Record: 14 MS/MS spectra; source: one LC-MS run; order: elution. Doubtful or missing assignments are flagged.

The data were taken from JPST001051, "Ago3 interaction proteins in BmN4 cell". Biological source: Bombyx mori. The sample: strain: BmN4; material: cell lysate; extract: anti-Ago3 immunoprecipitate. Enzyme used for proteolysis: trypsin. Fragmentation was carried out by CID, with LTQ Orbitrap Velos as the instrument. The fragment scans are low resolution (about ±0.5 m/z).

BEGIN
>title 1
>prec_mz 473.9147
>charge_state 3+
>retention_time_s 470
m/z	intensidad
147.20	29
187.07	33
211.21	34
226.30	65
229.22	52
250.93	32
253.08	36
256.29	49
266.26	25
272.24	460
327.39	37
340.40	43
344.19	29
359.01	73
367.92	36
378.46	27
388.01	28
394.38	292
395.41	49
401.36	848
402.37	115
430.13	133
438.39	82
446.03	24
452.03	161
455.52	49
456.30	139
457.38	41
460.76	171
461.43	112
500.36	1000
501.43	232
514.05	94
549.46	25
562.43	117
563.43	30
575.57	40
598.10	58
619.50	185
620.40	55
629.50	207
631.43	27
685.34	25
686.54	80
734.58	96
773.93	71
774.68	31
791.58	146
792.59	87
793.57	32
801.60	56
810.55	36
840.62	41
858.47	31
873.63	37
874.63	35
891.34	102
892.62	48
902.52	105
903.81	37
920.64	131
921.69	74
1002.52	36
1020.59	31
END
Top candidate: KPPAPAGN[Deamidated]GEVEPR
Posterior probability: 95%
PTMs: deamidation on N8 | Precursor neutral mass: 1418.722 Da
Assignments: 226.30: b(2) | 272.24: y(2) | 367.92: b(8)(2+) | 394.38: b(4) | 395.41: b(4) M+1 | 401.36: y(3) | 402.37: y(3) M+1 | 430.13: y(8)(2+) | 452.03: b(10)-H2O(2+) | 456.30: y(9)-H2O(2+) | 460.76: b(10)(2+) | 500.36: y(4) | 501.43: y(4) M+1 | 514.05: y(10)(2+) | 549.46: y(11)(2+) | 562.43: b(6) | 563.43: b(6) M+1 | 598.10: y(12)(2+) | 619.50: b(7) | 620.40: b(7) M+1 | 629.50: y(5) | 686.54: y(6) | 734.58: b(8) | 791.58: b(9) | 792.59: b(9) M+1 | 801.60: y(7) | 858.47: y(8) | 902.52: b(10)-H2O | 920.64: b(10) | 921.69: b(10) M+1

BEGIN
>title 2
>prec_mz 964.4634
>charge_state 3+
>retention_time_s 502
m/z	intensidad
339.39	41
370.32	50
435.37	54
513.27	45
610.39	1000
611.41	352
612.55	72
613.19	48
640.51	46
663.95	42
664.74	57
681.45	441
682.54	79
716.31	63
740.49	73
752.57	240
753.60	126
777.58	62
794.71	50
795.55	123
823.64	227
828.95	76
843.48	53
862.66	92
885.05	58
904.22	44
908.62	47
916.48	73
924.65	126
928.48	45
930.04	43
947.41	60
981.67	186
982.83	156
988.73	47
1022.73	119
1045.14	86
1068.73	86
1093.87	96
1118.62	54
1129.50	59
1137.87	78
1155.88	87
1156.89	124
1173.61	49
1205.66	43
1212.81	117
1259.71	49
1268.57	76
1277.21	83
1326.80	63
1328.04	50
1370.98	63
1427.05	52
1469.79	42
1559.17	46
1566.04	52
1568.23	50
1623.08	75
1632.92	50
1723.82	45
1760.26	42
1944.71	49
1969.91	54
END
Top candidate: LVKPSGPN[Deamidated]NNNSNNNGGGSSGTAAAPGPSPR
Posterior probability: 30%
Lower-ranked matches: LVKPSGPNN[Deamidated]NNSNNNGGGSSGTAAAPGPSPR (20%); LVKPSGPNNNNSNNN[Deamidated]GGGSSGTAAAPGPSPR (15%); LVKPSGPNNN[Deamidated]NSNNNGGGSSGTAAAPGPSPR (10%)
Localization is not certain.
Precursor neutral mass: 2890.368 Da
Assignments for the leading candidate: 610.39: y(6) | 611.41: y(6) M+1 | 663.95: y(16)(2+) | 681.45: y(7) | 682.54: y(7) M+1 | 752.57: y(8) | 753.60: y(8) M+1 | 777.58: b(8)-NH3 | 794.71: b(8) | 823.64: y(9) | 908.62: b(9) | 924.65: y(10) | 981.67: y(11) | 1022.73: b(10) | 1068.73: y(12) | 1155.88: y(25)(2+) or y(13) | 1205.66: b(12)-H2O | 1212.81: y(14) | 1326.80: y(16) | 1566.04: b(15)

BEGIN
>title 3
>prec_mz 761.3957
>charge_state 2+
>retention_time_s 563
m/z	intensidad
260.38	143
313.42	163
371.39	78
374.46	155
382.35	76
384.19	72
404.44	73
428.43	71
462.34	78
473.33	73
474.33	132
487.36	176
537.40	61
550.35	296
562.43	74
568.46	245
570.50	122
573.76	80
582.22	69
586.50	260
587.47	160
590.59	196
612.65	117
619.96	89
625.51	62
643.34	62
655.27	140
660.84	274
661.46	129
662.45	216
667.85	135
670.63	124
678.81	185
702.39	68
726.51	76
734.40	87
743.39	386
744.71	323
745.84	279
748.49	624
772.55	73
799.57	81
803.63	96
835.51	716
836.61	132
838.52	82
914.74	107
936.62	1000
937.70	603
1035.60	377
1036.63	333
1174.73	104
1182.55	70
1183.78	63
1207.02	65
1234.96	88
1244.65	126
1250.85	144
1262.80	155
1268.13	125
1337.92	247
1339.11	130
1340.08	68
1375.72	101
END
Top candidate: IASSQVTSSAQSDIK
Posterior probability: 99%
PTMs: none | Precursor neutral mass: 1520.777 Da
Assignments: 260.38: y(2) | 462.34: y(4) | 487.36: b(5) | 568.46: b(6)-H2O | 586.50: b(6) | 590.59: y(5) | 661.46: y(6) | 670.63: b(7)-NH3 | 748.49: y(7) | 835.51: y(8) | 836.61: y(8) M+1 | 914.74: b(10)-H2O | 936.62: y(9) | 937.70: y(9) M+1 | 1035.60: y(10) | 1244.65: b(13)-H2O | 1250.85: y(12) | 1262.80: b(13) | 1337.92: y(13) | 1339.11: y(13) M+1 | 1375.72: b(14)

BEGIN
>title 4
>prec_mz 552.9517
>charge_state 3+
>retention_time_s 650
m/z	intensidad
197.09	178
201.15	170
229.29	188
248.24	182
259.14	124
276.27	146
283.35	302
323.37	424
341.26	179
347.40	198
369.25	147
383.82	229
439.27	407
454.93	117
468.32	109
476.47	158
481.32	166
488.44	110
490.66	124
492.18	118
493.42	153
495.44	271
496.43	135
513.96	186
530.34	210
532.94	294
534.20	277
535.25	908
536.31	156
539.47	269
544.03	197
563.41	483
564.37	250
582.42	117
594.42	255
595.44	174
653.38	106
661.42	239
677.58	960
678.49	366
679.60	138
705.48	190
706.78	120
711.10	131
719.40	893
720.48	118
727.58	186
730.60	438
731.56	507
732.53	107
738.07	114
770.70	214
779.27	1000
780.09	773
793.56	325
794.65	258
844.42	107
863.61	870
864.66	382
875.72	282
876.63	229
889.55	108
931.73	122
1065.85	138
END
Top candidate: VPGKPN[Deamidated]AEWNSEVTK
Posterior probability: 55%
Lower-ranked matches: VPGKPNAEWN[Deamidated]SEVTK (35%)
Localization is not certain.
Precursor neutral mass: 1655.833 Da
Assignments for the leading candidate: 197.09: b(2) | 248.24: y(2) | 347.40: y(3) | 476.47: y(4) | 563.41: y(5) | 594.42: b(6) | 677.58: y(6) | 678.49: y(6) M+1 | 705.48: b(13)(2+) | 779.27: y(14)(2+) | 863.61: y(7) | 864.66: y(7) M+1

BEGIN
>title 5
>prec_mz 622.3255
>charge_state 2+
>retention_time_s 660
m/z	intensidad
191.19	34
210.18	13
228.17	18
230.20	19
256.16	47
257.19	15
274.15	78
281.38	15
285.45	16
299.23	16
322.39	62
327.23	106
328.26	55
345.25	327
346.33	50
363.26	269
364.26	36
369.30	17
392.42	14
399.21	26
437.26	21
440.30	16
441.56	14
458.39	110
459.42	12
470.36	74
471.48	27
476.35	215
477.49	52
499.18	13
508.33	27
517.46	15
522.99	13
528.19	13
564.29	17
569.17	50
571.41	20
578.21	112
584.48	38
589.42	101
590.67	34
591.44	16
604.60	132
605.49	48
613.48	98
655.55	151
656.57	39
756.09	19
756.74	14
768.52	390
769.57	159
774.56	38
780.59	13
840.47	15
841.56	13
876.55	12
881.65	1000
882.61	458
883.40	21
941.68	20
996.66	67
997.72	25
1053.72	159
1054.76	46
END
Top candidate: RGAGGAGGALLN[Deamidated]GTA
Posterior probability: 98%
PTMs: deamidation on N12 | Precursor neutral mass: 1242.636 Da
Assignments: 191.19: y(2) | 345.25: y(4)-H2O | 363.26: y(4) | 364.26: y(4) M+1 | 399.21: b(5) | 458.39: y(5)-H2O | 459.42: y(5)-H2O M+1 | 470.36: b(6) | 471.48: b(6) M+1 | 476.35: y(5) | 477.49: y(5) M+1 | 571.41: y(6)-H2O | 578.21: b(14)(2+) | 584.48: b(8) | 589.42: y(6) | 613.48: prec-H2O(2+) | 655.55: b(9) | 656.57: b(9) M+1 | 768.52: b(10) | 769.57: b(10) M+1 | 774.56: y(9) | 881.65: b(11) | 882.61: b(11) M+1 | 941.68: y(12)-H2O | 996.66: b(12) | 997.72: b(12) M+1 | 1053.72: b(13) | 1054.76: b(13) M+1

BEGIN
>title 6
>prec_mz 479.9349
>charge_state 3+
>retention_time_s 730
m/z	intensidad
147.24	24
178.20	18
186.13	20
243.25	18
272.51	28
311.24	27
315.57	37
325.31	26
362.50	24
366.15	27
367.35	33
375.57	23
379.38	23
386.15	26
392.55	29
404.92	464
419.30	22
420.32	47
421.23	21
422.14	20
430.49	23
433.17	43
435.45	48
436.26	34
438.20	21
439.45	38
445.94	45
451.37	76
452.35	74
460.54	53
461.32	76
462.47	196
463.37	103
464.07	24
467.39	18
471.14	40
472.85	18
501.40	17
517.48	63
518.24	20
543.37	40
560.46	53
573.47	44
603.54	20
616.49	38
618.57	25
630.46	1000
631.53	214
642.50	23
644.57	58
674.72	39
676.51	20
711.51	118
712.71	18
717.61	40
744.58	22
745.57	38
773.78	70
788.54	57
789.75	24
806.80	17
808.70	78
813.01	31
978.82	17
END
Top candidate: PAPPPGLPPAPEAAR
Posterior probability: 45%
Precursor neutral mass: 1436.783 Da
Assignments: 404.92: y(8)(2+) | 517.48: b(6) | 543.37: y(5) | 630.46: b(7) | 631.53: b(7) M+1 | 711.51: y(7) | 712.71: y(7) M+1

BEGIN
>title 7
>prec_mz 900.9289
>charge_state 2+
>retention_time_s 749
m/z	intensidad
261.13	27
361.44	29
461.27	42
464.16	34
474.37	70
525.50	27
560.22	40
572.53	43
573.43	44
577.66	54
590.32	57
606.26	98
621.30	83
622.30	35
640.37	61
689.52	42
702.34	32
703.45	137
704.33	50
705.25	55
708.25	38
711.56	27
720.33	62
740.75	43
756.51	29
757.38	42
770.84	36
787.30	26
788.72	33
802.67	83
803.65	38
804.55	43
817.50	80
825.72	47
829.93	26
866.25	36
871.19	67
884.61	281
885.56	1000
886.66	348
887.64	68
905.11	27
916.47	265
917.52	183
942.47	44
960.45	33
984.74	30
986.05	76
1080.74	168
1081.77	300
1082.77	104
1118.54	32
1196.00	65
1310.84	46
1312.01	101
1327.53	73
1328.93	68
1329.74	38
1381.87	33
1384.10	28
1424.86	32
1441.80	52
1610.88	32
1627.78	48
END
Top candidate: VC[Carbamidomethyl]C[Carbamidomethyl]ADNPVPSQVIN[Deamidated]AR
Posterior probability: 85%
PTMs: carbamidomethylation on C2, carbamidomethylation on C3 and deamidation on N14 | Precursor neutral mass: 1799.843 Da
Assignments: 474.37: y(4) | 573.43: y(5) | 606.26: b(5) | 702.34: b(6)-H2O | 703.45: b(6)-NH3 | 704.33: b(6)-NH3 M+1 | 720.33: b(6) | 817.50: b(7) | 885.56: y(8) | 886.66: y(8) M+1 | 916.47: b(8) | 917.52: b(8) M+1 | 984.74: y(9) | 1081.77: y(10) | 1082.77: y(10) M+1 | 1310.84: y(12) | 1327.53: b(12) | 1381.87: y(13)

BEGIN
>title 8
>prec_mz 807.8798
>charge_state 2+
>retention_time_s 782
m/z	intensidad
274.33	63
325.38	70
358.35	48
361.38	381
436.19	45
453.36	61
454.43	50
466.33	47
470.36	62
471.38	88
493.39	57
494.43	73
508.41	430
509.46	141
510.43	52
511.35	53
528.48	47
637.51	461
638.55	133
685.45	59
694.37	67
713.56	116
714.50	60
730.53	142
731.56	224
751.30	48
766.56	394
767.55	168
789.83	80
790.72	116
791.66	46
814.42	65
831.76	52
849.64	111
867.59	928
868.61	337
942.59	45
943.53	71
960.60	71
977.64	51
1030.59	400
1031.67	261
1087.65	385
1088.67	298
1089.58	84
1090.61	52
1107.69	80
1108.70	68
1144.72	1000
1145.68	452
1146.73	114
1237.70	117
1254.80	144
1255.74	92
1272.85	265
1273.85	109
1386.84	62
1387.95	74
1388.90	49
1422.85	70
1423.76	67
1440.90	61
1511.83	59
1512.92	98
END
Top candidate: INN[Deamidated]QGGYTEEFSVR
Posterior probability: 70%
Lower-ranked matches: IN[Deamidated]NQGGYTEEFSVR (20%); INNQ[Deamidated]GGYTEEFSVR (5%)
Localization is not certain.
Precursor neutral mass: 1613.745 Da
Assignments for the leading candidate: 274.33: y(2) | 325.38: b(3)-H2O | 361.38: y(3) | 453.36: b(4)-H2O | 471.38: b(4) | 508.41: y(4) | 509.46: y(4) M+1 | 511.35: b(5)-NH3 | 528.48: b(5) | 637.51: y(5) | 638.55: y(5) M+1 | 685.45: y(12)-H2O(2+) | 730.53: b(7)-H2O | 731.56: b(7)-NH3 | 766.56: y(6) | 767.55: y(6) M+1 | 849.64: b(8) or y(7)-H2O | 867.59: y(7) | 868.61: y(7) M+1 | 960.60: b(9)-H2O | 1030.59: y(8) | 1031.67: y(8) M+1 | 1087.65: y(9) | 1088.67: y(9) M+1 | 1107.69: b(10) | 1108.70: b(10) M+1 | 1144.72: y(10) | 1145.68: y(10) M+1 | 1237.70: b(11)-NH3 | 1254.80: b(11) or y(11)-H2O | 1272.85: y(11) | 1273.85: y(11) M+1 | 1422.85: b(13)-H2O | 1440.90: b(13)

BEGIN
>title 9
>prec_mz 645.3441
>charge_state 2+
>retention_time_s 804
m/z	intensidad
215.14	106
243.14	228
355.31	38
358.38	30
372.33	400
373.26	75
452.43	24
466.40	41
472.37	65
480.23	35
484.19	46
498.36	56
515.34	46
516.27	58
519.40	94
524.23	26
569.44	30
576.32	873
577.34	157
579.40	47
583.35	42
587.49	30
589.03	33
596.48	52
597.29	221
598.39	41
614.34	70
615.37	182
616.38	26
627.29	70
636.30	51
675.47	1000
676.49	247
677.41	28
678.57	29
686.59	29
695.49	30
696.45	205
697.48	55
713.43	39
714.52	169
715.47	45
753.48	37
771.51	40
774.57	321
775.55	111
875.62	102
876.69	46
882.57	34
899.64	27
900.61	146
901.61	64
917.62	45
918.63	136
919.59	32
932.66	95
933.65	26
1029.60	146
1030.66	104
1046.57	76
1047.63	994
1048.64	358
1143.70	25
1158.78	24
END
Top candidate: IEN[Deamidated]GTVVGFPGAK
Posterior probability: 99%
PTMs: deamidation on N3 | Precursor neutral mass: 1288.674 Da
Assignments: 215.14: a(2) | 243.14: b(2) | 355.31: y(4)-NH3 | 358.38: b(3) | 372.33: y(4) | 373.26: y(4) M+1 | 498.36: b(5)-H2O | 516.27: b(5) | 519.40: y(5) | 576.32: y(6) | 577.34: y(6) M+1 | 589.03: y(12)(2+) | 597.29: b(6)-H2O | 615.37: b(6) | 616.38: b(6) M+1 | 675.47: y(7) | 676.49: y(7) M+1 | 696.45: b(7)-H2O | 714.52: b(7) | 715.47: b(7) M+1 | 753.48: b(8)-H2O | 771.51: b(8) | 774.57: y(8) | 775.55: y(8) M+1 | 875.62: y(9) | 876.69: y(9) M+1 | 900.61: b(9)-H2O | 918.63: b(9) | 919.59: b(9) M+1 | 932.66: y(10) | 933.65: y(10) M+1 | 1029.60: y(11)-H2O | 1047.63: y(11) | 1048.64: y(11) M+1 | 1143.70: b(12)

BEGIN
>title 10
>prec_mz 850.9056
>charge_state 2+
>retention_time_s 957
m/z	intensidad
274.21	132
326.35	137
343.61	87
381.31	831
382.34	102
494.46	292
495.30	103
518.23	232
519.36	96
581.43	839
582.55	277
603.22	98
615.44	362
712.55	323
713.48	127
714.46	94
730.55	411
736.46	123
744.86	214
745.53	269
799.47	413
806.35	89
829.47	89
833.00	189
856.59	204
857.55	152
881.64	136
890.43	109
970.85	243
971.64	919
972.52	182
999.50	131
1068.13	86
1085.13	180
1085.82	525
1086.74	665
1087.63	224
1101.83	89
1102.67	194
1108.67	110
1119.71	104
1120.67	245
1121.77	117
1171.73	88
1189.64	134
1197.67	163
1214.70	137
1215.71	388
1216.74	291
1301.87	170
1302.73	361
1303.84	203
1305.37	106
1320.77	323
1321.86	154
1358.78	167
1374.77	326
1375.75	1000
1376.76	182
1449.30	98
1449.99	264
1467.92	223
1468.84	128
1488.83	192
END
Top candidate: VIIC[Carbamidomethyl]EDN[Deamidated]GSMSIFSK
Posterior probability: 95%
PTMs: carbamidomethylation on C4 and deamidation on N7 | Precursor neutral mass: 1699.797 Da
Assignments: 326.35: b(3) | 381.31: y(3) | 382.34: y(3) M+1 | 494.46: y(4) | 495.30: y(4) M+1 | 581.43: y(5) | 582.55: y(5) M+1 | 615.44: b(5) | 712.55: y(6) | 713.48: y(6) M+1 | 730.55: b(6) | 799.47: y(7) | 856.59: y(8) | 971.64: y(9) | 972.52: y(9) M+1 | 1086.74: y(10) | 1087.63: y(10) M+1 | 1102.67: b(10)-H2O | 1120.67: b(10) | 1121.77: b(10) M+1 | 1189.64: b(11)-H2O | 1197.67: y(11)-H2O | 1215.71: y(11) | 1216.74: y(11) M+1 | 1302.73: b(12)-H2O | 1303.84: b(12)-H2O M+1 | 1320.77: b(12) | 1321.86: b(12) M+1 | 1375.75: y(12) | 1376.76: y(12) M+1 | 1467.92: b(13) | 1468.84: b(13) M+1 | 1488.83: y(13)

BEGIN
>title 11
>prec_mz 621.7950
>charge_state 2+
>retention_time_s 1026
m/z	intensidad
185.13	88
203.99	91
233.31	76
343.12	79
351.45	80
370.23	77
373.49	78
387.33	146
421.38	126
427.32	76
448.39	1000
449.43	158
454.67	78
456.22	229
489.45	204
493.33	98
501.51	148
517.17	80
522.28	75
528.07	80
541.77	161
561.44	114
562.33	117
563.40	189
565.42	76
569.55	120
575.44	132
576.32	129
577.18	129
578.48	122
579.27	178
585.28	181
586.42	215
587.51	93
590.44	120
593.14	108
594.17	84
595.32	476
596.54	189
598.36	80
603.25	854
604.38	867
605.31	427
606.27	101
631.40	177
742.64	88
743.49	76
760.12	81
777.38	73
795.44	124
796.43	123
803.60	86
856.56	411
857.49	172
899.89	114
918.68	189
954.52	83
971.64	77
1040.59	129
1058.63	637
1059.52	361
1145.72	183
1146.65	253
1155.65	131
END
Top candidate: PSSDNFFPFGK
Posterior probability: 99%
PTMs: none | Precursor neutral mass: 1241.575 Da
Assignments: 185.13: b(2) | 351.45: y(3) | 370.23: b(4)-NH3 | 387.33: b(4) | 448.39: y(4) | 449.43: y(4) M+1 | 501.51: b(5) | 578.48: y(5)-NH3 | 595.32: y(5) | 631.40: b(6)-NH3 | 742.64: y(6) | 777.38: b(7)-H2O | 795.44: b(7) | 856.56: y(7) | 857.49: y(7) M+1 | 954.52: y(8)-NH3 | 971.64: y(8) | 1040.59: y(9)-H2O | 1058.63: y(9) | 1059.52: y(9) M+1 | 1145.72: y(10)

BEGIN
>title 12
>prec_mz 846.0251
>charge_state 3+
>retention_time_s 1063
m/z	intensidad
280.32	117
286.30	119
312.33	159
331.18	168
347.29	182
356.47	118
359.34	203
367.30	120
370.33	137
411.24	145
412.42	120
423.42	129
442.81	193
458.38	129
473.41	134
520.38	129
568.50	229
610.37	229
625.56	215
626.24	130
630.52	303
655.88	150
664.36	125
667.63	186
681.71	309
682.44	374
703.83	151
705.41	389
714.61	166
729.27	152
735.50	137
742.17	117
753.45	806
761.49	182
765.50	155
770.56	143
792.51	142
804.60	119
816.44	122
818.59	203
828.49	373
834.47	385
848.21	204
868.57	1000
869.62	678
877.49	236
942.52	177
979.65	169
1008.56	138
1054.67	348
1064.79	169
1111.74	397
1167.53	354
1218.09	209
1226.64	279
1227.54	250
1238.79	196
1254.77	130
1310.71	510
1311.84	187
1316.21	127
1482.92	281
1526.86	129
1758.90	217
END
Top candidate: LDDLEQLDHC[Carbamidomethyl]AN[Deamidated]GWDANDMFR
Posterior probability: 90%
PTMs: carbamidomethylation on C10 and deamidation on N12 | Precursor neutral mass: 2535.053 Da
Assignments: 568.50: y(4) | 655.88: b(11)(2+) | 682.44: y(5) | 714.61: b(6) | 729.27: y(12)(2+) | 735.50: y(6)-H2O | 742.17: b(13)(2+) | 753.45: y(6) | 868.57: y(7) | 869.62: y(7) M+1 | 942.52: b(8) | 1054.67: y(8) | 1111.74: y(9) | 1226.64: y(10) | 1227.54: y(10) M+1 | 1310.71: b(11) | 1311.84: b(11) M+1 | 1482.92: b(13)

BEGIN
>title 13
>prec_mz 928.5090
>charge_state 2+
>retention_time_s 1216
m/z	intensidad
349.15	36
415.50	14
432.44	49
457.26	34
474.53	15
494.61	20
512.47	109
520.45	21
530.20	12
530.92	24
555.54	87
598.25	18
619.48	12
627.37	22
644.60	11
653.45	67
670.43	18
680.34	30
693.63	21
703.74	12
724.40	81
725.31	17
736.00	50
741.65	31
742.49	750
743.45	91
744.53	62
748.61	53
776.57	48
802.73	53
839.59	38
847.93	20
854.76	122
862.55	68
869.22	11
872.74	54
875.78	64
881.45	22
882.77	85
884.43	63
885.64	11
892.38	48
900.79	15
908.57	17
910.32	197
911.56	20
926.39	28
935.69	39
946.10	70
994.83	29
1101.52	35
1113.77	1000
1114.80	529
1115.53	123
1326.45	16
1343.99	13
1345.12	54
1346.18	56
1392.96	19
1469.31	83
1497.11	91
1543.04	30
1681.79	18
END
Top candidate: ELIRDDPITVMVLGAGR picked at isotope +1
Posterior probability: 99%
PTMs: none | Precursor neutral mass: 1855.003 Da (M+1 peak)
Assignments: 494.61: b(4)-H2O | 512.47: b(4) | 555.54: y(6)-NH3 | 627.37: b(5) | 724.40: b(6)-H2O | 741.65: y(14)-H2O(2+) | 742.49: b(6) | 743.45: b(6) M+1 | 748.61: b(13)(2+) | 802.73: y(8) | 839.59: b(7) | 854.76: y(16)-H2O(2+) | 935.69: b(8)-NH3 | 1113.77: y(11) | 1114.80: y(11) M+1

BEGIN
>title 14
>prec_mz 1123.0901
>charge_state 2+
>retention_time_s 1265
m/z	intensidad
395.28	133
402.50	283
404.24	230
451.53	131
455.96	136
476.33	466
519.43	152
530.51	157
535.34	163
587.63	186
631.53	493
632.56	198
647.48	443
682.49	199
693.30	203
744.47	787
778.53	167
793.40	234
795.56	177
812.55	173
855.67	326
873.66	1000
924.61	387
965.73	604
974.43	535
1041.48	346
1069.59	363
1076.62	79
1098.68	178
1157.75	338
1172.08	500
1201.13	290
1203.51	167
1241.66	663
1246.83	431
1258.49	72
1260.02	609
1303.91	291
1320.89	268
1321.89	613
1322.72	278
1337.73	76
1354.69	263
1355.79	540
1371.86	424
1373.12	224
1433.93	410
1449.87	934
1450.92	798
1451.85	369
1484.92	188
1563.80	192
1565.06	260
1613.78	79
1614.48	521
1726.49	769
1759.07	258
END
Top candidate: YLLEYIEYGNIEITQLNR picked at isotope +1
Posterior probability: 95%
PTMs: none | Precursor neutral mass: 2244.166 Da (M+1 peak)
Assignments: 402.50: y(3) | 519.43: b(4) | 530.51: y(4) | 631.53: y(5) | 632.56: y(5) M+1 | 682.49: b(5) | 744.47: y(6) | 778.53: b(6)-NH3 | 795.56: b(6) | 873.66: y(7) | 924.61: b(7) | 1041.48: y(17)(2+) | 1069.59: b(8)-H2O | 1157.75: y(10) | 1258.49: b(10) | 1303.91: y(11)-NH3 | 1320.89: y(11) | 1354.69: b(11)-NH3 | 1371.86: b(11) | 1449.87: y(12) | 1450.92: y(12) M+1 | 1613.78: b(13)